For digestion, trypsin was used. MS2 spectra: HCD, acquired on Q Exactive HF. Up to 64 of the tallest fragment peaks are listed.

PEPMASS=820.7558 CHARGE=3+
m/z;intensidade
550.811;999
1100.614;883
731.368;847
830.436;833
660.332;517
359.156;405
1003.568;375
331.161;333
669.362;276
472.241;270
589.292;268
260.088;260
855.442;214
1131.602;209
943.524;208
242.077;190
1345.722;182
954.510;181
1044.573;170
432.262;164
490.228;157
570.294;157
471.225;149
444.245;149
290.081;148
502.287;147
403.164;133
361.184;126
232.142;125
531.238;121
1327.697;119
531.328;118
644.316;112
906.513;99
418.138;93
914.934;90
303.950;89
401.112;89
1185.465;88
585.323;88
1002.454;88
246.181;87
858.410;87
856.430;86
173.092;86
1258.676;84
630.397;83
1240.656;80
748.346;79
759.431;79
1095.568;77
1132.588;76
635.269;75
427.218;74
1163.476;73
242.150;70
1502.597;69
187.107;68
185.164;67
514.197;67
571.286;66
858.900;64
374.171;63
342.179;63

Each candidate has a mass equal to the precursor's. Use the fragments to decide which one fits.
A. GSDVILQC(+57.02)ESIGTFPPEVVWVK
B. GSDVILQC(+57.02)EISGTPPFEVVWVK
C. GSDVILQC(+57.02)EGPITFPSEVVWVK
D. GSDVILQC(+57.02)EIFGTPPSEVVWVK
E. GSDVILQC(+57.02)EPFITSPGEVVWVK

Result: B, GSDVILQC(+57.02)EISGTPPFEVVWVK.

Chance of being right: 99%
Fragment annotation:
y2	246.181
y3	432.262
y4	531.328
y5	630.397
y6	759.431
y7	906.513
y8	1003.568
y8++	502.287
y9	1100.614
y9++	550.811
y11	1258.676
y12	1345.722
b3	260.088
b4	359.156
b5	472.241
b6	585.323
b9	1002.454
y12-H2O	1327.697
b3-H2O	242.077
a4	331.161
a5	444.245
int(LQ)	242.150
int(C(+57.02)E)	290.081
int(PPF)	342.179
int(PFE)	374.171
int(C(+57.02)EI)	403.164
int(QC(+57.02)E)	418.138
int(PPFE)	471.225
int(PPFEV)	570.294
int(PPFEVV)	669.362